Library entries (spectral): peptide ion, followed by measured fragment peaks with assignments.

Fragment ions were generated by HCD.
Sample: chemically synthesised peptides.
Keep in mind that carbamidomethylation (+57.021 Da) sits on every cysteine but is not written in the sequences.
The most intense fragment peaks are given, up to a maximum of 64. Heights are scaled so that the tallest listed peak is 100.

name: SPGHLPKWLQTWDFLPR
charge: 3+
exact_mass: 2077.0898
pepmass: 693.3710
peak_mz: [120.081, 129.102, 147.112, 175.118, 199.180, 227.176, 241.082, 242.150, 246.156, 259.093, 272.172, 344.181, 345.226, 372.176, 492.257, 500.236, 563.834, 571.272, 573.331, 579.774, 580.284, 603.659, 613.006, 623.340, 632.344, 636.339, 647.355, 657.367, 664.355, 664.846, 665.372, 665.828, 671.382, 671.700, 672.367, 672.693, 674.345, 675.357, 678.039, 678.703, 681.363, 683.863, 684.362, 684.892, 686.699, 687.025, 687.369, 688.041, 689.374, 701.393, 793.933, 814.481, 833.431, 845.450, 847.425, 885.514, 886.533, 898.526, 934.477, 941.466, 947.498, 1013.576, 1040.528, 1158.575]
relInt: [18, 17, 14, 22, 20, 19, 23, 16, 33, 16, 14, 16, 36, 54, 18, 19, 17, 64, 25, 38, 25, 13, 13, 18, 13, 17, 28, 25, 23, 12, 16, 13, 20, 23, 15, 12, 17, 34, 12, 15, 19, 26, 100, 16, 15, 38, 96, 29, 16, 56, 25, 38, 24, 18, 14, 59, 34, 22, 25, 17, 16, 47, 19, 15]
ion: ["F immonium", null, null, "y1", null, null, null, null, null, null, "y2", null, null, null, "b5", null, null, null, null, null, null, null, "y14+++", "b11++", null, null, "y5", null, "y16+++", null, null, null, null, null, null, null, null, null, null, null, "y10++", null, null, null, null, null, "prec-H2O+++", null, null, null, "y12++", null, "y6", null, "b14++", null, null, null, "y7", null, "y15++", null, null, "y9-NH3"]
Reliability: confident

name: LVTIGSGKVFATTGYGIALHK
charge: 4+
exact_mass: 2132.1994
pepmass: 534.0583
peak_mz: [120.081, 129.102, 136.076, 143.118, 147.113, 173.128, 183.149, 185.165, 187.144, 199.180, 201.123, 211.144, 213.160, 215.139, 284.170, 288.204, 296.197, 314.207, 401.236, 427.227, 429.248, 429.747, 468.295, 480.269, 502.285, 525.287, 525.779, 527.932, 529.558, 529.807, 530.792, 569.646, 581.381, 603.339, 607.341, 629.015, 635.024, 635.356, 638.400, 641.025, 641.358, 647.355, 678.349, 679.362, 687.357, 693.395, 744.398, 748.400, 781.931, 801.465, 825.449, 826.417, 844.956, 845.459, 849.441, 853.449, 853.966, 857.440, 858.477, 861.488, 910.498, 959.535, 970.530, 1060.582]
relInt: [24, 21, 31, 6, 10, 6, 21, 99, 100, 7, 9, 10, 37, 33, 11, 14, 10, 9, 7, 17, 6, 8, 18, 11, 6, 10, 10, 6, 6, 8, 7, 16, 6, 7, 9, 9, 6, 8, 35, 26, 34, 9, 6, 8, 9, 13, 9, 7, 6, 14, 6, 7, 9, 11, 7, 8, 81, 23, 30, 6, 6, 13, 7, 6]
ion: ["F immonium", "y1-H2O", "Y immonium", null, "y1", "internal VT-CO", null, "a2", "internal TI-CO", null, "internal VT", null, "b2", "internal TI", "y2", null, "b3-H2O", "b3", "y7++", null, null, "y8++", "y4", "y9++", null, null, null, null, "prec-H2O++++", "prec-NH3++++", "y10++", "y17+++", "y5", null, "y18+++", null, null, null, "y6", "y19+++", "y19+++ iso1", null, null, null, null, null, null, "b15++", "y15++", "y7", "y16++", null, "y17-H2O++", "y17-NH3++", null, null, "y17++", null, "y8", null, "y18++", "y9", null, "y10"]
Reliability: confident

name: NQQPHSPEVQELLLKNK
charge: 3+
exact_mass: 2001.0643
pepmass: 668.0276
peak_mz: [120.081, 129.102, 130.086, 132.077, 136.076, 147.113, 215.139, 226.082, 235.119, 243.109, 244.166, 258.109, 260.135, 261.155, 310.212, 322.151, 337.114, 354.140, 371.167, 389.251, 459.708, 484.794, 493.304, 502.335, 542.842, 573.272, 581.326, 615.419, 624.344, 629.283, 630.345, 633.343, 637.792, 650.674, 651.006, 656.344, 656.681, 659.337, 659.828, 662.356, 692.313, 694.336, 699.402, 728.504, 750.878, 759.426, 767.933, 768.314, 772.401, 805.401, 807.456, 807.956, 816.459, 857.546, 866.411, 871.486, 871.979, 880.490, 880.991, 896.371, 918.407, 985.603, 1017.478, 1310.766]
relInt: [7, 23, 5, 15, 5, 11, 5, 16, 13, 48, 5, 6, 6, 14, 7, 5, 9, 9, 30, 11, 6, 6, 7, 15, 6, 6, 5, 24, 9, 6, 5, 20, 17, 5, 8, 14, 31, 5, 8, 45, 5, 8, 11, 18, 6, 5, 20, 5, 5, 17, 12, 18, 100, 18, 5, 15, 37, 10, 13, 7, 9, 12, 10, 10]
ion: [null, "y1-H2O", "y1-NH3", null, null, "y1", null, "b2-NH3", "internal PH", "b2", null, "internal QE", null, "y2", null, "internal PHS", null, "b3-NH3", "b3", "y3", "b8++", "y8-NH3++", "y8++", "y4", "y9++", "b10++", null, "y5", null, "b11-NH3++", null, null, "b11++", null, null, null, null, null, null, "prec-NH3+++", "b6", "b12++", "y12++", "y6", "b13++", "y13-NH3++", "y13++", null, null, null, "y14-H2O++", "y14-H2O++ iso1", "y14++", "y7", null, "y15-H2O++", "y15-NH3++", "y15++", "y15++ iso1", null, "b8", "y8", "b9", "y11"]
Reliability: confident

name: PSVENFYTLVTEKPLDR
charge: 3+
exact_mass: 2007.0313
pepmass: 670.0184
peak_mz: [120.081, 129.102, 136.076, 157.097, 159.113, 167.082, 175.119, 185.092, 201.123, 211.144, 229.118, 240.134, 266.150, 284.160, 314.693, 324.228, 385.209, 395.265, 413.203, 429.738, 460.711, 469.716, 479.273, 486.293, 500.283, 508.349, 510.221, 517.253, 527.245, 535.815, 586.338, 595.385, 628.377, 629.293, 657.288, 664.015, 664.348, 667.870, 674.315, 675.310, 707.913, 741.405, 757.419, 798.425, 798.927, 837.378, 853.946, 854.438, 858.469, 862.946, 912.481, 917.469, 920.413, 938.423, 946.992, 955.997, 957.538, 961.493, 1033.494, 1051.511, 1070.619, 1078.572, 1171.664, 1334.726]
relInt: [11, 32, 19, 32, 8, 21, 43, 72, 8, 8, 7, 7, 36, 24, 12, 7, 7, 10, 27, 29, 14, 13, 17, 39, 99, 26, 8, 19, 10, 12, 20, 10, 39, 7, 13, 43, 64, 49, 19, 7, 7, 35, 36, 61, 67, 9, 9, 14, 100, 93, 88, 7, 20, 17, 11, 99, 48, 10, 9, 14, 16, 7, 17, 9]
ion: ["F immonium", null, "Y immonium", "a2", null, "b2-H2O", "y1", "b2", "internal VT", "internal PL", "internal VE", null, "b3-H2O", "b3", "y5++", null, "a4", null, "b4", "y7++", null, null, "y8++", null, "y4", null, "b5-NH3", null, "b5", "y9++", "y10++", null, "y5", null, "b6-NH3", "prec-H2O+++", "prec-NH3+++", "y11++", "b6", null, null, "y12++", "y6", "y13++", "y13++ iso1", "b7", "y14-H2O++", "y14-NH3++", "y7", "y14++", "y15++", "b16++", "b8-H2O", "b8", "y16-H2O++", "y16++", "y8", null, "b9-H2O", "b9", "y9", null, "y10", "y11"]
Reliability: confident

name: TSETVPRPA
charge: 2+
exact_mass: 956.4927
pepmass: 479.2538
peak_mz: [102.055, 143.081, 148.061, 161.092, 171.077, 187.108, 189.087, 199.072, 213.086, 215.138, 217.083, 220.635, 231.098, 272.124, 272.172, 284.159, 294.146, 300.119, 312.156, 318.128, 343.207, 371.668, 376.209, 383.158, 384.385, 385.214, 399.188, 401.167, 417.199, 419.176, 419.727, 420.189, 428.729, 440.261, 442.647, 446.725, 448.237, 457.186, 461.245, 464.215, 469.733, 470.180, 470.248, 472.242, 473.231, 482.224, 490.248, 500.235, 518.246, 539.330, 565.728, 615.276, 640.377, 696.320, 741.315, 742.325, 751.402, 769.421, 771.400, 772.392, 838.435, 856.451, 857.443, 859.400]
relInt: [3, 2, 2, 11, 7, 4, 21, 2, 1, 5, 2, 3, 2, 1, 2, 1, 2, 21, 2, 10, 2, 1, 3, 1, 1, 4, 2, 8, 1, 11, 2, 3, 2, 100, 1, 1, 6, 1, 5, 1, 1, 2, 18, 2, 1, 8, 4, 22, 10, 19, 1, 1, 47, 1, 2, 7, 3, 30, 3, 2, 2, 4, 2, 1]
ion: ["E immonium", null, null, "a2", "b2-H2O", "y2", "b2", "internal SE-H2O", "internal ET-H2O", null, "internal SE", "y4++", "internal ET", null, null, null, null, "b3-H2O", null, "b3", "y3", null, "y7-H2O++", null, null, "y7++", null, "b4-H2O", "internal SETV", "b4", "y8-H2O++", null, "y8++", "y4", null, null, null, null, null, null, null, null, "prec-H2O++", null, null, null, "a5", "b5-H2O", "b5", "y5", null, null, "y6", null, null, null, null, "y7", "b7", null, "y8-H2O", "y8", null, null]
Reliability: confident

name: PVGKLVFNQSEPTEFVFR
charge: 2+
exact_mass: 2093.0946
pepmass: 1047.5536
peak_mz: [120.080, 129.102, 158.092, 169.133, 174.123, 175.119, 185.163, 186.123, 197.128, 199.107, 213.159, 219.148, 224.175, 243.108, 247.144, 254.149, 271.175, 271.213, 281.196, 285.190, 295.177, 299.206, 305.161, 310.140, 322.186, 328.150, 370.280, 376.185, 380.266, 382.244, 390.174, 390.248, 398.275, 421.254, 447.221, 467.332, 475.221, 477.318, 495.329, 546.293, 566.402, 568.323, 574.286, 576.277, 594.393, 693.350, 697.366, 851.445, 877.453, 878.432, 895.465, 1006.485, 1024.516, 1111.539, 1221.575, 1222.578, 1239.593, 1336.613, 1353.639, 1483.687, 1500.706, 1582.754, 1599.774, 1712.853]
relInt: [15, 50, 5, 79, 5, 37, 5, 65, 41, 6, 5, 6, 6, 5, 5, 29, 17, 5, 27, 9, 18, 13, 10, 8, 17, 13, 5, 5, 11, 45, 6, 5, 12, 10, 6, 17, 19, 53, 36, 5, 7, 37, 13, 5, 15, 5, 6, 6, 7, 10, 100, 5, 16, 39, 7, 16, 24, 11, 44, 6, 80, 4, 44, 25]
ion: ["F immonium", null, "y1-NH3", "a2", null, "y1", "internal LV-CO", "internal GK", "b2", "internal PT", "internal LV", "internal VF-CO", null, "internal NQ", "internal VF", "b3", null, null, null, "internal VGK", null, "internal GKL", "y2-NH3", "internal EPT-H2O", "y2", "internal EPT", null, "internal EFV", null, "b4", "internal FNQ", null, "internal VGKL", "y3", null, "a5", "internal PTEF", "b5-H2O", "b5", null, "a6", "y4", "internal PTEFV", null, "b6", null, "y5", null, "y7-H2O", "y7-NH3", "y7", null, "y8", "y9", "y10-H2O", "y10-NH3", "y10", "y11-NH3", "y11", "y12-NH3", "y12", "y13-NH3", "y13", "y14"]
Reliability: confident